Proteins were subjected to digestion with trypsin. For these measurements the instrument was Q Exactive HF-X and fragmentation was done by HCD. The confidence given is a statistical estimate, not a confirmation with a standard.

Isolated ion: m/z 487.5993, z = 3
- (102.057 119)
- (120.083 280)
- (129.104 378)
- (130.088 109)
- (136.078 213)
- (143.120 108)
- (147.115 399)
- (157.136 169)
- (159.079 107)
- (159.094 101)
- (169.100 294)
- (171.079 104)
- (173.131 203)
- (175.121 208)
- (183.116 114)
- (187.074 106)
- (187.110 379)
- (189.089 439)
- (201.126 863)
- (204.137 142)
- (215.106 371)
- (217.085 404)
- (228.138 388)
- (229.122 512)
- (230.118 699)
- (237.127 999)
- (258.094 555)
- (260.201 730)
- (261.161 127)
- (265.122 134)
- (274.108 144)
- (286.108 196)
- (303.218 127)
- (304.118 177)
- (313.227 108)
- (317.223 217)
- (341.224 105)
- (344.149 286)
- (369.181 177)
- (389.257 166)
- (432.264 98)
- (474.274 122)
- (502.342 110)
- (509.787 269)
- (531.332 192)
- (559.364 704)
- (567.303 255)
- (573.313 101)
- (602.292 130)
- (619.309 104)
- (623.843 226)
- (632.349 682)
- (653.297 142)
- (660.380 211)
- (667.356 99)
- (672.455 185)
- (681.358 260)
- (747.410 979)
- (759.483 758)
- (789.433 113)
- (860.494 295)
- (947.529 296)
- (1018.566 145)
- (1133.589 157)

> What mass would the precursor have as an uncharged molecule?
M = (m/z − 1.00728) × 3 = 1459.776 Da.

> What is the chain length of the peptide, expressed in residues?
13 amino acid residues.

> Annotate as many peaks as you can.
102.057  imm E
129.104  y1-H2O
130.088  y1-NH3
147.115  y1
187.110  a2
215.106  b2
274.108  internal DAS
303.218  y2
344.149  internal DLD
432.264  y3
509.787  y9++
531.332  y4
567.303  y10++
623.843  y11++
660.380  y5
681.358  y12++
747.410  y6
860.494  y7
947.529  y8
1018.566  y9
1133.589  y10

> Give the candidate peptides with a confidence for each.
VDLDASISEVERK
Est. probability: 99%

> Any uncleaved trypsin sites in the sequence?
It contains 1, located after R12.

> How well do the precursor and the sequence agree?
The calculated m/z comes out at 487.5912, for an error of +16.6 ppm.